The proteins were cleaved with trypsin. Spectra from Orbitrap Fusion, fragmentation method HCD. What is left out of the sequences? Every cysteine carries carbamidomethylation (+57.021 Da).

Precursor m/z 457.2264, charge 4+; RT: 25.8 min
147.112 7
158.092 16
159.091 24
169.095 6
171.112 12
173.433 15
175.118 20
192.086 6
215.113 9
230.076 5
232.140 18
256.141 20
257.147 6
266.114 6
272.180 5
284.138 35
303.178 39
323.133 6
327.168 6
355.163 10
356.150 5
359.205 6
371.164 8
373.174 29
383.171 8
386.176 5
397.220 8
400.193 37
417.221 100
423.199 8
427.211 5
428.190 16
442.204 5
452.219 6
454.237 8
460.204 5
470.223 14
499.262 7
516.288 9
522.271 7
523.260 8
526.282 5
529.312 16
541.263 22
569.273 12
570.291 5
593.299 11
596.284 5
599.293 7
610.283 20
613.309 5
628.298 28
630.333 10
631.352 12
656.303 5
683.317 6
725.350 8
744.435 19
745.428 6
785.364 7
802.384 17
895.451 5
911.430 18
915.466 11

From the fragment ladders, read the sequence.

Precursor m/z 457.2264, charge 4+, neutral mass 1824.876 Da.

y ions in order from the C-terminus, measured from water plus a proton (19.018):
y1 175.118: +156.100 = R
y2 232.140: +57.022 = G
y3 303.178: +71.038 = A
y4 417.221: +114.043 = N
y5 516.288: +99.067 = V
y6 630.333: +114.045 = N
y8 802.384: +172.051 = a mass that would fit D + G
y9 915.466: +113.082 = L/I
Whole peptide (MH+) minus the last y ion: 910.42 = a gap (residues unknown)

With a proton (1.007) as the starting point, the b ladder from the N-terminus reads:
b(n) 373.174: +372.167 = maybe W + W
b(n) 470.223: +97.049 = P
b(n) 541.263: +71.040 = A
b(n) 628.298: +87.035 = S
b(n) 725.350: +97.052 = P
b(n) 911.430: +186.080 = W

Reading, N- to C-terminus: [372.167 Da]PASPWL[172.051 Da]NVNAGR (unresolved stretches are given as masses). Each L may be isoleucine.

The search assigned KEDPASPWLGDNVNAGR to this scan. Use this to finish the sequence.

KED weighs 372.164, for the gap of 372.167.
GD weighs 172.048, for the gap of 172.051.
Peptide mass: 1824.875 Da (calculated).

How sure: very strong, 99%
Fragment annotation: {"y1-NH3": 158.092, "immonium W": 159.091, "internal LG": 171.112, "y1": 175.118, "y2-NH3": 215.113, "internal DN": 230.076, "y2": 232.140, "internal PW": 284.138, "y3": 303.178, "b3-H2O": 355.163, "b3-NH3": 356.150, "b3": 373.174, "y4-NH3": 400.193, "y4": 417.221, "b4-H2O": 452.219, "b4": 470.223, "y5-NH3": 499.262, "y5": 516.288, "b5-H2O": 523.260, "b5": 541.263, "internal PWLGD": 569.273, "b6-H2O": 610.283, "y6-NH3": 613.309, "b6": 628.298, "y6": 630.333, "internal PWLGDN": 683.317, "b7": 725.350, "y8-NH3": 785.364, "y8": 802.384, "b8": 911.430, "y9": 915.466}